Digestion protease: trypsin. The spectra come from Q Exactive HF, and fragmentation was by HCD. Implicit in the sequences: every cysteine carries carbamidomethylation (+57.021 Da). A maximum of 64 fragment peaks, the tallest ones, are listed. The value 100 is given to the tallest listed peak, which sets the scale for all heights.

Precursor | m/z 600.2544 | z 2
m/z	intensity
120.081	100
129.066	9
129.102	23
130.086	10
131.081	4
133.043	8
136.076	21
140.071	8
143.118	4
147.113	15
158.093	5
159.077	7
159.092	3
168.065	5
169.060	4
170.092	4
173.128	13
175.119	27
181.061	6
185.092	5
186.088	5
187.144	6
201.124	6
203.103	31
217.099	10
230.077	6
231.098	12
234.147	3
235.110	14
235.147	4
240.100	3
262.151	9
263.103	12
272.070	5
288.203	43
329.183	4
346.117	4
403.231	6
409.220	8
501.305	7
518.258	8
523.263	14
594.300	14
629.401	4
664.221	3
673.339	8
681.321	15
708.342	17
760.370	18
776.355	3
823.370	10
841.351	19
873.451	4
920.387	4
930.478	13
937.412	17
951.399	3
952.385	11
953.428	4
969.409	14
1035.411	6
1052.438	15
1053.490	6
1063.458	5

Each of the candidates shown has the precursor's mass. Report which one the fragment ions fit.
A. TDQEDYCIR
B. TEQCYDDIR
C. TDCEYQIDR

Candidate B: TEQCYDDIR. For the b and y ions, the match counts are 2 for A, 8 for B and 2 for C.

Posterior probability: 99%
Peak identities: 133.043 [imm. C(cam)] | 136.076 [imm. Y] | 158.093 [y1-NH3] | 175.119 [y1] | 203.103 [a2] | 231.098 [b2] | 288.203 [y2] | 403.231 [y3] | 518.258 [y4] | 681.321 [y5] | 841.351 [y6] | 951.399 [y7-H2O] | 952.385 [y7-NH3] | 969.409 [y7]